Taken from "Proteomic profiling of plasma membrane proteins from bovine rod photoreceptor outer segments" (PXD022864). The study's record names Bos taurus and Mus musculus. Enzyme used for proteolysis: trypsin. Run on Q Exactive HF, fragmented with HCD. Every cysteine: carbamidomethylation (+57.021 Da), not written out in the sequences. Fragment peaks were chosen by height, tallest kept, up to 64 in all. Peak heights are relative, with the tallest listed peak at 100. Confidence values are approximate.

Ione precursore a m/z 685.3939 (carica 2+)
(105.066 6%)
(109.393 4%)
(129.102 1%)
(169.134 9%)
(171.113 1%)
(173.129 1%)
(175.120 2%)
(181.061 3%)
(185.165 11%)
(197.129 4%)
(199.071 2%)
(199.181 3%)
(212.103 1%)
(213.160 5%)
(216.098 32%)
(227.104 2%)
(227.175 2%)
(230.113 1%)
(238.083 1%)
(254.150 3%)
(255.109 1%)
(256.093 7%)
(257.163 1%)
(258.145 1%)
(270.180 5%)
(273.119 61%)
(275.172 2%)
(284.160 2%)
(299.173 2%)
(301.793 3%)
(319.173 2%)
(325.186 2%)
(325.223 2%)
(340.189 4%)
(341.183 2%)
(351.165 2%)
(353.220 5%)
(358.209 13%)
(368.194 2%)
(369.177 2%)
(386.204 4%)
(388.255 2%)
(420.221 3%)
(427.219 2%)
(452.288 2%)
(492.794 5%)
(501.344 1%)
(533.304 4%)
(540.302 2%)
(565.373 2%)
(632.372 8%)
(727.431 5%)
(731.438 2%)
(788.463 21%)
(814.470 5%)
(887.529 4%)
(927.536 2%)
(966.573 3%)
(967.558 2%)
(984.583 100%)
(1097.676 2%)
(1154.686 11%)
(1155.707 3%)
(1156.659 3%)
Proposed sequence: SQGLPVGVVLTSGR
Probability correct: 99%
Close rivals: -
Formula: C59H104N18O19
Explained intensity: 78%
Bonds covered: 11 of 13
Source protein: Retinal guanylyl cyclase 2 (Gucy2f, Q5SDA5)
Observed mass: 1368.773 Da
Order not shown by the fragments: S1-Q2, S12-G13
Fragment matches:
(105.066 6%) "unassigned"
(109.393 4%) "unassigned"
(129.102 1%) "unassigned"
(169.134 9%) "internal PV-CO"
(171.113 1%) "internal GL"
(173.129 1%) "unassigned"
(175.120 2%) "y1"
(181.061 3%) "unassigned"
(185.165 11%) "unassigned"
(197.129 4%) "internal PV"
(199.071 2%) "b2-NH3"
(199.181 3%) "unassigned"
(212.103 1%) "unassigned"
(213.160 5%) "unassigned"
(216.098 32%) "b2"
(227.104 2%) "unassigned"
(227.175 2%) "unassigned"
(230.113 1%) "unassigned"
(238.083 1%) "unassigned"
(254.150 3%) "internal PVG"
(255.109 1%) "b3-H2O"
(256.093 7%) "b3-NH3"
(257.163 1%) "unassigned"
(258.145 1%) "unassigned"
(270.180 5%) "unassigned"
(273.119 61%) "b3"
(275.172 2%) "unassigned"
(284.160 2%) "unassigned"
(299.173 2%) "internal QGL"
(301.793 3%) "unassigned"
(319.173 2%) "y3"
(325.186 2%) "unassigned"
(325.223 2%) "unassigned"
(340.189 4%) "unassigned"
(341.183 2%) "unassigned"
(351.165 2%) "unassigned"
(353.220 5%) "internal PVGV"
(358.209 13%) "a4"
(368.194 2%) "b4-H2O"
(369.177 2%) "b4-NH3"
(386.204 4%) "b4"
(388.255 2%) "unassigned"
(420.221 3%) "y4"
(427.219 2%) "unassigned"
(452.288 2%) "internal PVGVV"
(492.794 5%) "y10++"
(501.344 1%) "unassigned"
(533.304 4%) "y5"
(540.302 2%) "unassigned"
(565.373 2%) "internal PVGVVL"
(632.372 8%) "y6"
(727.431 5%) "unassigned"
(731.438 2%) "y7"
(788.463 21%) "y8"
(814.470 5%) "unassigned"
(887.529 4%) "y9"
(927.536 2%) "unassigned"
(966.573 3%) "y10-H2O"
(967.558 2%) "y10-NH3"
(984.583 100%) "y10"
(1097.676 2%) "y11"
(1154.686 11%) "y12"
(1155.707 3%) "unassigned"
(1156.659 3%) "unassigned"
Probable co-eluting peptide: VLGATLSPELIQK, charge 2, m/z 684.91; its peaks: b2 213.160, b3 270.180, y2 275.172, y3 388.255, y6 727.431, y7 814.470, y11 1156.659